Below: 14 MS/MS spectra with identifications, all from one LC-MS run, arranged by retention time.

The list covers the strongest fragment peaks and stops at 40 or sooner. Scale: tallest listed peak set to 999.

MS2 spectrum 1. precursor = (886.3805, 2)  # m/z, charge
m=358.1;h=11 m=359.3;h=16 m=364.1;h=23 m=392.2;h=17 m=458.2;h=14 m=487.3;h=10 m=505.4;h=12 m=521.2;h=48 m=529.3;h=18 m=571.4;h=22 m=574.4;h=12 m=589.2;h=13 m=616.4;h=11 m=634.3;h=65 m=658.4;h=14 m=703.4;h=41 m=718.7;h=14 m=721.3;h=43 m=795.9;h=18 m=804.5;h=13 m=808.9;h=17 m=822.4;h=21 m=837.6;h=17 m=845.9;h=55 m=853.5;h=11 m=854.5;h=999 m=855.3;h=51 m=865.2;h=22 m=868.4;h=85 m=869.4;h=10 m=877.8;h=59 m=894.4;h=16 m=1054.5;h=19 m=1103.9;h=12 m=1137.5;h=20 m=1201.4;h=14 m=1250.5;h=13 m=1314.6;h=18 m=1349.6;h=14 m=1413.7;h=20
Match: [TMT6plex]-EVLM[Oxidation]C[Carbamidomethyl]GNNNC[Carbamidomethyl]C[Carbamidomethyl]R
Chance of being right: 90%
Bonds covered: 2 of 11
Interpreted peaks: b3 571.4, y11 1413.7

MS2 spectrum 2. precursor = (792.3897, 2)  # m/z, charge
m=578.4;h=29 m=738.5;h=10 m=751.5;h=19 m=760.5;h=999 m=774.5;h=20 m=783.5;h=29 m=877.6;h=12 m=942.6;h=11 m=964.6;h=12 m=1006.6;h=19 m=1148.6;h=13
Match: [TMT6plex]-AATM[Oxidation]SAVEAATC[Carbamidomethyl]R
Chance of being right: 90%
Bonds covered: 2 of 12
Interpreted peaks: b6-H2O 760.5, y5 578.4, precursor-H2O²⁺ 783.5, b8 1006.6, b10 1148.6

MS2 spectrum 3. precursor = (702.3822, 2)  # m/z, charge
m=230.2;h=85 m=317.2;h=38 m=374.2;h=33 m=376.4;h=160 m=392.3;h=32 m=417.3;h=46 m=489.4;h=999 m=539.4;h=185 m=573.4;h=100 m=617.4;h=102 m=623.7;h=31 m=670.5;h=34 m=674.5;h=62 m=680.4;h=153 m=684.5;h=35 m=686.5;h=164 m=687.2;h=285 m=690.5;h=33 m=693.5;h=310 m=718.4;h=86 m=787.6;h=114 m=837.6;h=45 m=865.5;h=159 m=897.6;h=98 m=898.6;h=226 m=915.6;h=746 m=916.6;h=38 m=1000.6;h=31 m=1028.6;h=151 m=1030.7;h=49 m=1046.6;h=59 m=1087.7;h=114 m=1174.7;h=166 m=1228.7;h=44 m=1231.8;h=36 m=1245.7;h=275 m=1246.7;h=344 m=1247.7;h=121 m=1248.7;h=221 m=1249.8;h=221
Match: [TMT6plex]-SGDQTFYK[TMT6plex]
Chance of being right: 99%
Bonds covered: 7 of 7
Interpreted peaks: b3 489.4, y5 915.6, precursor-H2O²⁺ 693.5, y5-NH3 898.6, y2 539.4, y3 686.5, y1 376.4, b6 865.5, b7 1028.6, y7 1087.7, y4 787.6, b4 617.4, y5-H2O 897.6, b5 718.4, y6 1030.7, a6 837.6, b1 317.2, y5+i 916.6, a5 690.5, b2 374.2, a7 1000.6

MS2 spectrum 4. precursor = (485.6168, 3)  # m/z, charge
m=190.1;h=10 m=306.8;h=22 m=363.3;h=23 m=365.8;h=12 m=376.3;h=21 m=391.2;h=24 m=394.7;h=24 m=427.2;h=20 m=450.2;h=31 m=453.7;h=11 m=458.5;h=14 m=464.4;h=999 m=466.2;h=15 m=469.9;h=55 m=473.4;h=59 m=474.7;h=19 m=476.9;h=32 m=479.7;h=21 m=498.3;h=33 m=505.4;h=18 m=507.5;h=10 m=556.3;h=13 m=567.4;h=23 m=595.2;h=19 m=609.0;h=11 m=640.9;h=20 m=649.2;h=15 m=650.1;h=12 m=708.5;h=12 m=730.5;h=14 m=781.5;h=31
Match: [TMT6plex]-RPELPPTLM[Oxidation]R
Chance of being right: 90%
Bonds covered: 4 of 9
Interpreted peaks: b8²⁺ 567.4, b4²⁺ 363.3, b3²⁺ 306.8, precursor-H2O³⁺ 479.7, b9²⁺ 640.9

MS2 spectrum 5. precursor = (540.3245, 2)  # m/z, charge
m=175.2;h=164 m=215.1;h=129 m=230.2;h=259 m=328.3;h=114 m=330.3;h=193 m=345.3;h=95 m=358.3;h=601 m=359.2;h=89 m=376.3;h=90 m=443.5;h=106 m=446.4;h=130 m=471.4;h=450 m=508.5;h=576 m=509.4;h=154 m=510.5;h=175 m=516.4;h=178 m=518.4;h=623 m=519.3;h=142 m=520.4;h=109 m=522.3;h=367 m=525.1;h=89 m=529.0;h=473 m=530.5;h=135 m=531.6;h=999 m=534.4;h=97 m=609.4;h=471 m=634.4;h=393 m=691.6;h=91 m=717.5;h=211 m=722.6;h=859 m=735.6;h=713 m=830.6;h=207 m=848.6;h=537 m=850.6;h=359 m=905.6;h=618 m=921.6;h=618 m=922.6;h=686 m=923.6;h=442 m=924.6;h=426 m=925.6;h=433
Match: [TMT6plex]-QIYTLGR
Chance of being right: 99%
Bonds covered: 6 of 6
Interpreted peaks: precursor-H2O²⁺ 531.6, y6 722.6, b4 735.6, b6 905.6, b1 358.3, b5 848.6, y5 609.4, b2 471.4, b3 634.4, b4-H2O 717.5, b5-H2O 830.6, a1 330.3, y1 175.2, y4 446.4, y2-NH3 215.1, y3-NH3 328.3, a2 443.5, y3 345.3, b1+i 359.2

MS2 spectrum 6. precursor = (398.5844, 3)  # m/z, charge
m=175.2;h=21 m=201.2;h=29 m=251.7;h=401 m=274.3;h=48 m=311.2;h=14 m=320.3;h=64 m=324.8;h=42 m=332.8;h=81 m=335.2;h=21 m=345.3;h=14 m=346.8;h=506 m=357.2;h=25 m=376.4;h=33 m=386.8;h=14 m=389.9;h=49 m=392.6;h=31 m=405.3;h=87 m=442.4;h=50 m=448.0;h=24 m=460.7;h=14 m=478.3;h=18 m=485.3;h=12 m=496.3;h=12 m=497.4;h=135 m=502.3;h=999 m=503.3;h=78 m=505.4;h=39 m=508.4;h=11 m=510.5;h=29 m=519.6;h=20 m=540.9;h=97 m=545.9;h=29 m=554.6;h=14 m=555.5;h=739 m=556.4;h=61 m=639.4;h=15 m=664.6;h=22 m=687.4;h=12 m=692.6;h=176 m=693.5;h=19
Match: [TMT6plex]-VLLHPMVR
Chance of being right: 99%
Bonds covered: 6 of 7
Interpreted peaks: y4 502.3, b3 555.5, b4²⁺ 346.8, y4²⁺ 251.7, b4 692.6, y3 405.3, y4+i 503.3, y5²⁺ 320.3, b3+i 556.4, b2 442.4, y2 274.3, b7²⁺ 510.5, y1 175.2, b4+i 693.5, y5 639.4

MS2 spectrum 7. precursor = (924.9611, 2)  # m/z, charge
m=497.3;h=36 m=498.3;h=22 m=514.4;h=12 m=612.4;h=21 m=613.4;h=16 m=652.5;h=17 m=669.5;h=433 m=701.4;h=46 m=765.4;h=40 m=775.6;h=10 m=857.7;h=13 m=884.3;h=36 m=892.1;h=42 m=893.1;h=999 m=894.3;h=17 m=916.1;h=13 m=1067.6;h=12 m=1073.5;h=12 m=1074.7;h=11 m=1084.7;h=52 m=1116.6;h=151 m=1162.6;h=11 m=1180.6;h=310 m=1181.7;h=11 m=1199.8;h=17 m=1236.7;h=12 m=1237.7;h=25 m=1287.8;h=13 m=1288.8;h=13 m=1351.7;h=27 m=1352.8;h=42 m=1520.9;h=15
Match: [TMT6plex]-C[Carbamidomethyl]LM[Oxidation]DQATDPNILGR
Chance of being right: 90%
Bonds covered: 2 of 13
Interpreted peaks: y6 669.5, b8 1180.6, y10 1084.7, b4 765.4, b8-H2O 1162.6

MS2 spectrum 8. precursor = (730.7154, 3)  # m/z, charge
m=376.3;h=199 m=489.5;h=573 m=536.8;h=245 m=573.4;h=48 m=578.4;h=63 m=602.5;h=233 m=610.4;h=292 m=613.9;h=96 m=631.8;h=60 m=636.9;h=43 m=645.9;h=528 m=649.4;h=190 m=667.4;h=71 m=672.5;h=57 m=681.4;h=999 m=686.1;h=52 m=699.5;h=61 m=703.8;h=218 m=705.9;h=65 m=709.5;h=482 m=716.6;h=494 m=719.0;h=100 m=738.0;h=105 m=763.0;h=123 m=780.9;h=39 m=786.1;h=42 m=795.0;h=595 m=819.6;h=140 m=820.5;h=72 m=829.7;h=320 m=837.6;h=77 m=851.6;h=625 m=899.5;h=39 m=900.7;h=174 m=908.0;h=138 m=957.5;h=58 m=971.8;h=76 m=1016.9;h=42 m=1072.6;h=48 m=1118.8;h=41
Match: [TMT6plex]-DVESC[Carbamidomethyl]HDM[Oxidation]AALNILK[TMT6plex]
Chance of being right: 99%
Bonds covered: 11 of 14
Interpreted peaks: b10²⁺ 681.4, b13²⁺ 851.6, b12²⁺ 795.0, y2 489.5, b9²⁺ 645.9, y4 716.6, y5 829.7, b8²⁺ 610.4, b7²⁺ 536.8, y3 602.5, y1 376.3, y6 900.7, b14²⁺ 908.0, b11²⁺ 738.0, y7 971.8, b5 820.5, y4-NH3 699.5, b6 957.5, b10-H2O²⁺ 672.5, y10²⁺ 686.1, b7 1072.6, b3 573.4, b9-H2O²⁺ 636.9, b12-H2O²⁺ 786.1, y8 1118.8

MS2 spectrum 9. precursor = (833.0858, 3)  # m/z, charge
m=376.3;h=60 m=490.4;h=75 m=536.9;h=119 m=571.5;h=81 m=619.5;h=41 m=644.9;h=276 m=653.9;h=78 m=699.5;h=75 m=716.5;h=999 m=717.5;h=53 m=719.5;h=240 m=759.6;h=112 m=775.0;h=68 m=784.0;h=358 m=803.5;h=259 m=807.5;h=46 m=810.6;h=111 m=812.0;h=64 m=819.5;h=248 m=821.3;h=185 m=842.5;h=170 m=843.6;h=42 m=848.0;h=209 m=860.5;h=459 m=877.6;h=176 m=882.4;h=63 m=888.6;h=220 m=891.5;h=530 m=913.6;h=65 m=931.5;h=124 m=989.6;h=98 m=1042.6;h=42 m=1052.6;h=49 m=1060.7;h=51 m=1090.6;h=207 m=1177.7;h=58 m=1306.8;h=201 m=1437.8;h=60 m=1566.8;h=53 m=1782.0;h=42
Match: [TMT6plex]-DLTSLETTSEMEAGSPENK[TMT6plex]
Chance of being right: 99%
Bonds covered: 14 of 18
Interpreted peaks: y4 716.5, b15²⁺ 891.5, y6 860.5, b12²⁺ 784.0, b10-H2O²⁺ 644.9, y5 803.5, b13²⁺ 819.5, b11²⁺ 719.5, b6 888.6, b14²⁺ 848.0, b8 1090.6, b10 1306.8, y6-H2O 842.5, y7 931.5, b5 759.6, b13-H2O²⁺ 810.6, b7 989.6, b10²⁺ 653.9, y2 490.4, y4-NH3 699.5, b12-H2O²⁺ 775.0, y7-H2O 913.6, b15-H2O²⁺ 882.4, b11 1437.8, y1 376.3, b9 1177.7, y4+i 717.5, b12 1566.8, y8 1060.7, b18-H2O²⁺ 1052.6, y8-H2O 1042.6, b15 1782.0, y3 619.5

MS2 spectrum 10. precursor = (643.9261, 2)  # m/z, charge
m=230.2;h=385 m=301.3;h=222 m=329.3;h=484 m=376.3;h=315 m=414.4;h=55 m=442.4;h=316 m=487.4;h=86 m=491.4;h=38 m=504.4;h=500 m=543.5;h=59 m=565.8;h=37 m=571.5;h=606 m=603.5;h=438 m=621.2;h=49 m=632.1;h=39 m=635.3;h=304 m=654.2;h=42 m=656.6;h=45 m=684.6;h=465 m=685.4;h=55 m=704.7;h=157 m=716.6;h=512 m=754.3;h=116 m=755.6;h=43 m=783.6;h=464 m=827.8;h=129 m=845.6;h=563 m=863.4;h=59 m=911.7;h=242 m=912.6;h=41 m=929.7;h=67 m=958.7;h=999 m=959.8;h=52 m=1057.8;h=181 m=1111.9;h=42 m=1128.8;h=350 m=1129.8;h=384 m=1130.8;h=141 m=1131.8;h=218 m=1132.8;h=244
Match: [TMT6plex]-VIELVQK[TMT6plex]
Chance of being right: 90%
Also possible: [TMT6plex]-VLEIVQK[TMT6plex], 10%
The I/L forms fit the peaks equally well.
Bonds covered: 6 of 6
Interpreted peaks, taking the likeliest candidate: y6 958.7, b3 571.5, y5 845.6, y4 716.6, y2 504.4, b1 329.3, b4 684.6, b5 783.6, y3 603.5, b2 442.4, y1 376.3, precursor-H2O²⁺ 635.3, b6 911.7, a1 301.3, y2-NH3 487.4, a3 543.5, a2 414.4, y6+i 959.8, a4 656.6, a5 755.6, b6+i 912.6

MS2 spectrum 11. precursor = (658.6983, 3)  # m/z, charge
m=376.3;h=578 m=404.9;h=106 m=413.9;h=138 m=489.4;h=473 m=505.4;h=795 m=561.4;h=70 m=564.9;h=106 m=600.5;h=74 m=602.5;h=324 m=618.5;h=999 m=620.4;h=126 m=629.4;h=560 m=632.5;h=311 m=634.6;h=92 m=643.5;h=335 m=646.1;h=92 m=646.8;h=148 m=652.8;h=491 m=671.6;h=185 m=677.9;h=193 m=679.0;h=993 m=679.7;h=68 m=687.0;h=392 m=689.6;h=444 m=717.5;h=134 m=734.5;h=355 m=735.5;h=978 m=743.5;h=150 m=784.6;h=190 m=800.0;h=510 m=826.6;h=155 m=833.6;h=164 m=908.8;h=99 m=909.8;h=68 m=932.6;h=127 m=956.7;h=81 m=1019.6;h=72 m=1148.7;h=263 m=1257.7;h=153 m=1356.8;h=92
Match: [TMT6plex]-IAEQLGDGDEVIEK[TMT6plex]
Chance of being right: 99%
Bonds covered: 8 of 13
Interpreted peaks: y3 618.5, b11²⁺ 679.0, b12²⁺ 735.5, y2 505.4, y1 376.3, b10²⁺ 629.4, b13²⁺ 800.0, a4 or y10-H2O²⁺ 643.5, b5 784.6, b4 671.6, b10 1257.7, y4 717.5, b10-H2O²⁺ 620.4, b9²⁺ 564.9, b11 1356.8, b7 956.7, y3-H2O 600.5

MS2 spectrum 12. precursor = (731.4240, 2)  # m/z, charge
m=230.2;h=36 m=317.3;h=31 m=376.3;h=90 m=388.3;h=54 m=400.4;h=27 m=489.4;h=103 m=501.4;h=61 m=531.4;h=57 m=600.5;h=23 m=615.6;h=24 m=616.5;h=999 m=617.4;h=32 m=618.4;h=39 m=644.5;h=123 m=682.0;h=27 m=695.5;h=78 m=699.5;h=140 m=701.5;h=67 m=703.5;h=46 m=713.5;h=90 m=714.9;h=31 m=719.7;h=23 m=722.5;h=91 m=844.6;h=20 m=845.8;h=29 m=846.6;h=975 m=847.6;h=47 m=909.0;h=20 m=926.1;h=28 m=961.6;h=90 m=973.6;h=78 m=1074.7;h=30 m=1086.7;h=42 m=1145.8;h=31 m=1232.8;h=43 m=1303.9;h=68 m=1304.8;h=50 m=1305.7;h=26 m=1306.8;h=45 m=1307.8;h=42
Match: [TMT6plex]-SALDPMELK[TMT6plex]
Chance of being right: 99%
Bonds covered: 8 of 8
Interpreted peaks: b4 616.5, y5 846.6, y2 489.4, precursor-H2O²⁺ 722.5, b5 713.5, y6 961.6, y1 376.3, b5-H2O 695.5, b7 973.6, b3 501.4, b2 388.3, y5+i 847.6, b8 1086.7, y3 618.4, b4+i 617.4, y8 1145.8, b1 317.3, y7 1074.7, y3-H2O 600.5, b6 844.6

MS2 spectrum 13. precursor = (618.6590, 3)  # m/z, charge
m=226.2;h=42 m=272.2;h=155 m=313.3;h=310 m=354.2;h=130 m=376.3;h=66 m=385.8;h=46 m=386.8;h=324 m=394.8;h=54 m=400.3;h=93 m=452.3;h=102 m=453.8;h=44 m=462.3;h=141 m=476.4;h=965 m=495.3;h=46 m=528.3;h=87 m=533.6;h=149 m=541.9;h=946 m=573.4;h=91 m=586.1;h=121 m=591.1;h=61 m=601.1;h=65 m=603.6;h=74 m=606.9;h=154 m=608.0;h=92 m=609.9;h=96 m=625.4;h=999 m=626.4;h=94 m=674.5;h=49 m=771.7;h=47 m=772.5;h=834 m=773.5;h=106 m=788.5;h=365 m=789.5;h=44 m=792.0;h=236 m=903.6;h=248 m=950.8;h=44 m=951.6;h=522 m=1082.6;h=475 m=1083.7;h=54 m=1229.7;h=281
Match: [TMT6plex]-MVLTNYMFPQQPR
Chance of being right: 99%
Bonds covered: 9 of 12
Interpreted peaks: y5 625.4, b6²⁺ 476.4, b7²⁺ 541.9, y6 772.5, b6 951.6, b7 1082.6, b5 788.5, y6²⁺ 386.8, y5²⁺ 313.3, b8 1229.7, y7 903.6, b11²⁺ 792.0, y2 272.2, y8²⁺ or b7-NH3²⁺ 533.6, y6+i 773.5, y7²⁺ 452.3, y5+i 626.4, y3 400.3, b3 573.4, y4 528.3, y9²⁺ 591.1, b7+i 1083.7, b5²⁺ 394.8, b4 674.5, b5+i 789.5

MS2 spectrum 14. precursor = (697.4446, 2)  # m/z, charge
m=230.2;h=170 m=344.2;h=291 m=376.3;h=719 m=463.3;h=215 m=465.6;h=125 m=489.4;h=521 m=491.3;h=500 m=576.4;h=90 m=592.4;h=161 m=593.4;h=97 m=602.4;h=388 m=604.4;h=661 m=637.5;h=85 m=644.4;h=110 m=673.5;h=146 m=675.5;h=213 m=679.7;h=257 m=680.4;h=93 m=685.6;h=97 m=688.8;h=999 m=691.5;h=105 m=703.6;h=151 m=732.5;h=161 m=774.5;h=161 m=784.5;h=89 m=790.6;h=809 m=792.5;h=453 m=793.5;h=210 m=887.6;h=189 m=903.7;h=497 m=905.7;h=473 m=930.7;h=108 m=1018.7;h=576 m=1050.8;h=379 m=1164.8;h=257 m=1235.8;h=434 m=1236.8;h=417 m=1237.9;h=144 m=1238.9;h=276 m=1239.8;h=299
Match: [TMT6plex]-NFLSTLIK[TMT6plex]
Chance of being right: 99%
Bonds covered: 7 of 7
Interpreted peaks: precursor-H2O²⁺ 688.8, y5 790.6, y1 376.3, b3 604.4, b7 1018.7, y2 489.4, b2 491.3, y6 903.7, b6 905.7, b5 792.5, y3 602.4, y7 1050.8, b1 344.2, a2 463.3, b5+i 793.5, b6-H2O 887.6, b5-H2O 774.5, y4 703.6, b4-H2O 673.5, b4 691.5, y4-H2O 685.6, a3 576.4

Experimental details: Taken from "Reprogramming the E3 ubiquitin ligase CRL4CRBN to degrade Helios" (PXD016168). Organism(s): Homo sapiens. Experimental condition: run type: fraction series; strain: Jurkat; material: cells; health: T-cell acute lymphoblastic leukemia cell line; time: 4 hours; tmt channels: vehicle (DMSO) x3, ALV1 1 µM, ALV2 1 µM; fraction: 18. Cleaved with trypsin. These are CID spectra acquired on Orbitrap Fusion Lumos. Fragment tolerance: 0.5 m/z.